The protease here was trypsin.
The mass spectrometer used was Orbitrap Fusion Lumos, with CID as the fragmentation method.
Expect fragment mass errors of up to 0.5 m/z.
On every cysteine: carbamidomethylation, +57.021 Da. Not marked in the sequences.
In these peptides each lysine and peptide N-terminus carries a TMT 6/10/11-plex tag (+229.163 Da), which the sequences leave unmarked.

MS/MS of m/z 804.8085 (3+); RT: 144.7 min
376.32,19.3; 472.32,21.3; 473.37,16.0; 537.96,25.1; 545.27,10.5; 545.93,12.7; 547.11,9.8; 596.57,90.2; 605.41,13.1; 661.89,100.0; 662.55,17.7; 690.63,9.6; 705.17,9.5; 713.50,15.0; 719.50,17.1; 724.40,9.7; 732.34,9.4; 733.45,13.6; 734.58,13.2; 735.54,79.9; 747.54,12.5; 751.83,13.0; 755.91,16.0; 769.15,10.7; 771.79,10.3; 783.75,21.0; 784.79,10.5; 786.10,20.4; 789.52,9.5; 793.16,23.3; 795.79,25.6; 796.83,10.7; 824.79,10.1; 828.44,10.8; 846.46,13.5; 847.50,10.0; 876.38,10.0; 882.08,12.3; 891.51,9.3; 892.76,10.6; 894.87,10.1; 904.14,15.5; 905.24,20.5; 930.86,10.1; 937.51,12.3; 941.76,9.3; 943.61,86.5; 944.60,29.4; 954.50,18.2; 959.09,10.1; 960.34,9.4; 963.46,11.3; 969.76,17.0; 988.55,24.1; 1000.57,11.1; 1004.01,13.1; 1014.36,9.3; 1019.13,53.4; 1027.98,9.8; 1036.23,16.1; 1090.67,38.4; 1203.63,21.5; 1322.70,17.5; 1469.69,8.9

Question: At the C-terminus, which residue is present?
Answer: Lysine, i.e. K.

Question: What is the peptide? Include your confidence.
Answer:
1. SHILELTSVIFPIEEVK - 99%

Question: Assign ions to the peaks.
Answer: 661.89 -> b(10) 2+, 596.57 -> b(9)-H2O 2+, 943.61 -> y(6), 735.54 -> b(11) 2+, 1019.13 -> b(16) 2+, 1090.67 -> y(7), 944.60 -> y(6) 13C, 1203.63 -> y(8), 472.32 -> y(6) 2+, 905.24 -> b(14) 2+, 376.32 -> y(1), 969.76 -> b(15) 2+, 733.45 -> y(4), 846.46 -> y(5), 605.41 -> b(9) 2+, 545.93 -> y(7) 2+

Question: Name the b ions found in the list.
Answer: b9, b10, b11, b14, b15 and b16.

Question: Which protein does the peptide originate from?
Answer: Beclin 1-associated autophagy-related key regulator (ATG14, Q6ZNE5), residues 196 to 212.

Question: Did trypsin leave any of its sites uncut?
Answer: Missed cleavages: none.